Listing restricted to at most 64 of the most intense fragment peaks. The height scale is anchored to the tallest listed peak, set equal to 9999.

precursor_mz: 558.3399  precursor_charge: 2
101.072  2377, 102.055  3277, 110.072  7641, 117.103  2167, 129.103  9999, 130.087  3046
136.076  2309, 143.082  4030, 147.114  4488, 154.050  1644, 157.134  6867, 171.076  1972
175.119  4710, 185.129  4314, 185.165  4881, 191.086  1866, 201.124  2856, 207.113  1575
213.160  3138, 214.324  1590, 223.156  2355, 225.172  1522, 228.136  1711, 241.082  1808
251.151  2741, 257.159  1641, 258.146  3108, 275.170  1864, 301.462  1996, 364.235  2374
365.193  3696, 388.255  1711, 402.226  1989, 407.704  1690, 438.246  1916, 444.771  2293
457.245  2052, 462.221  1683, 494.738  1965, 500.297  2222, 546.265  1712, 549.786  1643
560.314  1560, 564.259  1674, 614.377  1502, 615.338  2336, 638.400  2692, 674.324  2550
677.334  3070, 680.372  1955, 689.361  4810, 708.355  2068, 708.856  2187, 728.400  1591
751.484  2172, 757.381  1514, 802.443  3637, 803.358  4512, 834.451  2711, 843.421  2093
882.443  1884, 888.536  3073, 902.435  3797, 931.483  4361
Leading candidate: VQHIHLLQK
Confidence: 99%
Precursor error: +3.7 ppm | Matched intensity: 33% | Bond coverage: 7 of 8 | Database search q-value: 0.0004
Annotation:
147.114 y1
275.170 y2
388.255 y3
638.400 y5
751.484 y6
888.536 y7
444.771 y7++
228.136 b2
365.193 b3
615.338 b5
129.103 y1-H2O
130.087 y1-NH3
257.159 y2-H2O
258.146 y2-NH3
500.297 y8-NH3++
364.235 internal-IHL
101.072 imm Q
110.072 imm H
Another precursor seems to contribute: ALELEQERK [z=2] - b2 185.129, y4 560.314, y5 689.361, y6 802.443, y7 931.483

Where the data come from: The specimen is from Sus scrofa domesticus. The proteins were cleaved with trypsin. The instrument in this experiment was Q Exactive HF; ions were fragmented by HCD.